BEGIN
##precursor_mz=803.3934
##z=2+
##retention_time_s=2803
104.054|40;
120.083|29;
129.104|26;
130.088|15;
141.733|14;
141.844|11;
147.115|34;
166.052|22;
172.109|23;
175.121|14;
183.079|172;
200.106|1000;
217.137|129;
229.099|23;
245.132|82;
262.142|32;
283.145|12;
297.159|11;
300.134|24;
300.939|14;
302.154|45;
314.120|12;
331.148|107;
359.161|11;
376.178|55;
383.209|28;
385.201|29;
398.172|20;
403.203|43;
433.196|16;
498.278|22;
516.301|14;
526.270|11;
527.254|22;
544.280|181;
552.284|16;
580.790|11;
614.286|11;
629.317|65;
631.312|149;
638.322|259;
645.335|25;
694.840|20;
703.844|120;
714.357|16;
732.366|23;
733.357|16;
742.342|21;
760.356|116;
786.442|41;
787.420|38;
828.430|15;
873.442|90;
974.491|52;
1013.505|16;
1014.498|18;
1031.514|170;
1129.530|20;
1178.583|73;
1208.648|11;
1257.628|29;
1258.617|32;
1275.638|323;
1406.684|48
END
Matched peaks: 104.054 imm(M); 120.083 imm(F); 129.104 y1-H2O; 130.088 y1-NH3; 147.115 y1; 172.109 a2; 183.079 b2-NH3; 200.106 b2; 217.137 int. PF-CO; 245.132 int. PF; 262.142 y2; 283.145 int. PAN; 302.154 int. PFG; 314.120 b3-NH3; 331.148 b3; 359.161 y3-NH3; 398.172 int. PAND; 403.203 int. PFGT; 433.196 int. MPFG; 526.270 y5-H2O; 527.254 y5-NH3; 544.280 y5; 580.790 y11-H2O++; 614.286 b6-H2O; 629.317 y12-H2O++; 631.312 y6; 638.322 y12++; 645.335 int. PFGTIE; 694.840 y13-H2O++; 703.844 y13++; 742.342 y7-H2O; 760.356 y7; 873.442 y8; 974.491 y9; 1013.505 y10-H2O; 1031.514 y10; 1178.583 y11; 1257.628 y12-H2O; 1258.617 y12-NH3; 1275.638 y12; 1406.684 y13
Match: AQMPFGTIESPANDK [very high, 99%]
Mods: none
Formula: C69H108N18O24S
Monoisotopic mass: 1604.7505 Da
Explained intensity: 88%
Cleavages seen: 11 of 14
Residues the ladder does not order: A1-Q2, P11-N13

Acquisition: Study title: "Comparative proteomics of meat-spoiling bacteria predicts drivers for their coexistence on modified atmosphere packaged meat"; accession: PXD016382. Cleaved with trypsin. Acquisition: HCD on Q Exactive HF-X.